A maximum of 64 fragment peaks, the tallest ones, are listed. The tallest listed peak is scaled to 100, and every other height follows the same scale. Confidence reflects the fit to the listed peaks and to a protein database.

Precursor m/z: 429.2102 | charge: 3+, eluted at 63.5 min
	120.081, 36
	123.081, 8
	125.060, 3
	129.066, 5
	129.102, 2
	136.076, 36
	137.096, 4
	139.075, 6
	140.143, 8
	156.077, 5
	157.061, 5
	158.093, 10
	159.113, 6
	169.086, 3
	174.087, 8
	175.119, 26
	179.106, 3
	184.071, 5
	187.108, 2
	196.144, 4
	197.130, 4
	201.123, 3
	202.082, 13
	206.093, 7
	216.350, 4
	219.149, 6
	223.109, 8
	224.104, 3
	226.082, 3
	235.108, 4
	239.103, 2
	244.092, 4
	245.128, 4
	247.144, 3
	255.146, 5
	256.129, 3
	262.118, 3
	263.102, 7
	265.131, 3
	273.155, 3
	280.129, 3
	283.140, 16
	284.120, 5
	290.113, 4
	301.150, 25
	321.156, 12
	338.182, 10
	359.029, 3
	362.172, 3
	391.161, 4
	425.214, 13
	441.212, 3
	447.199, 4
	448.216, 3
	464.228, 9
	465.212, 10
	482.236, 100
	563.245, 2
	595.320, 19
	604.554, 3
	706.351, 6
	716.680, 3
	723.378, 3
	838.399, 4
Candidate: NSVFDQLGSYR
Assignment confidence: almost certain
Modified residues: none
Calculated mass: 1284.6099 Da
Precursor error: -0.8 ppm
Matched intensity: 76%
Protein: Kidney androgen-regulated protein (Kap, P61110)
Residues: 40-50
Taxon: Mus musculus
Peptide ends: one end was not made by the enzyme
Order not shown by the fragments: N1-S2
Fragment ions:
	120.081, 36 [imm. F]
	123.081, 8 [n/a]
	125.060, 3 [n/a]
	129.066, 5 [n/a]
	129.102, 2 [n/a]
	136.076, 36 [imm. Y]
	137.096, 4 [n/a]
	139.075, 6 [n/a]
	140.143, 8 [n/a]
	156.077, 5 [n/a]
	157.061, 5 [n/a]
	158.093, 10 [y1-NH3]
	159.113, 6 [int. SV-CO]
	169.086, 3 [n/a]
	174.087, 8 [a2]
	175.119, 26 [y1]
	179.106, 3 [n/a]
	184.071, 5 [b2-H2O]
	187.108, 2 [int. SV]
	196.144, 4 [n/a]
	197.130, 4 [n/a]
	201.123, 3 [n/a]
	202.082, 13 [b2]
	206.093, 7 [n/a]
	216.350, 4 [n/a]
	219.149, 6 [int. VF-CO]
	223.109, 8 [n/a]
	224.104, 3 [n/a]
	226.082, 3 [n/a]
	235.108, 4 [int. FD-CO]
	239.103, 2 [n/a]
	244.092, 4 [int. DQ]
	245.128, 4 [n/a]
	247.144, 3 [int. VF]
	255.146, 5 [n/a]
	256.129, 3 [n/a]
	262.118, 3 [n/a]
	263.102, 7 [int. FD]
	265.131, 3 [n/a]
	273.155, 3 [a3]
	280.129, 3 [n/a]
	283.140, 16 [b3-H2O]
	284.120, 5 [b3-NH3]
	290.113, 4 [n/a]
	301.150, 25 [b3]
	321.156, 12 [y2-NH3]
	338.182, 10 [y2]
	359.029, 3 [n/a]
	362.172, 3 [int. VFD]
	391.161, 4 [int. FDQ]
	425.214, 13 [y3]
	441.212, 3 [n/a]
	447.199, 4 [n/a]
	448.216, 3 [b4]
	464.228, 9 [y4-H2O]
	465.212, 10 [y4-NH3]
	482.236, 100 [y4]
	563.245, 2 [b5]
	595.320, 19 [y5]
	604.554, 3 [n/a]
	706.351, 6 [y6-NH3]
	716.680, 3 [n/a]
	723.378, 3 [y6]
	838.399, 4 [y7]

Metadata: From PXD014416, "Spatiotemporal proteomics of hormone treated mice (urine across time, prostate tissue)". The sample was taken from Mus musculus. Sample conditions: material: urine; treatment: untreated (before hormone pellet); time: 0 weeks. The peptides result from digestion with trypsin. Mass spectrometer Q Exactive, fragmentation HCD.